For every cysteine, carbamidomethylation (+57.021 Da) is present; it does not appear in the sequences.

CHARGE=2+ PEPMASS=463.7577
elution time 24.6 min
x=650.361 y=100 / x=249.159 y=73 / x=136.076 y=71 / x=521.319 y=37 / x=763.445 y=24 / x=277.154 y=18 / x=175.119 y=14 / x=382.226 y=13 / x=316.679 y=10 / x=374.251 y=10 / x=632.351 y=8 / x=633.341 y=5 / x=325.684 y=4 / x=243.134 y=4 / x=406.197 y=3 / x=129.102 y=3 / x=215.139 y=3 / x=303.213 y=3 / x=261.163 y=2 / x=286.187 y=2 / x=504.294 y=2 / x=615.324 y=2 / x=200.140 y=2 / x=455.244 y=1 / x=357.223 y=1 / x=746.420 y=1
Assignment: YLEFAKR
Reliability: 0.99
Modifications: none
Precursor error: -1.4 ppm
Intensity explained: 99%
Neutral mass: 925.501 Da
Fragment assignments: y1 = 175.119, y2 = 303.213, y3 = 374.251, y4 = 521.319, y4^2+ = 261.163, y5 = 650.361, y5^2+ = 325.684, y6 = 763.445, y6^2+ = 382.226, b2 = 277.154, b3 = 406.197, y2-NH3 = 286.187, y3-NH3 = 357.223, y4-NH3 = 504.294, y5-H2O = 632.351, y5-NH3 = 633.341, y5-H2O^2+ = 316.679, y6-NH3 = 746.420, a2 = 249.159, precursor-NH3^2+ = 455.244, int. AK = 200.140, int. LE-CO = 215.139, int. LE = 243.134, imm(Y) = 136.076

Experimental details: Sample conditions: run type: standard. The fragments were produced by HCD. The sample consists of synthetic peptides.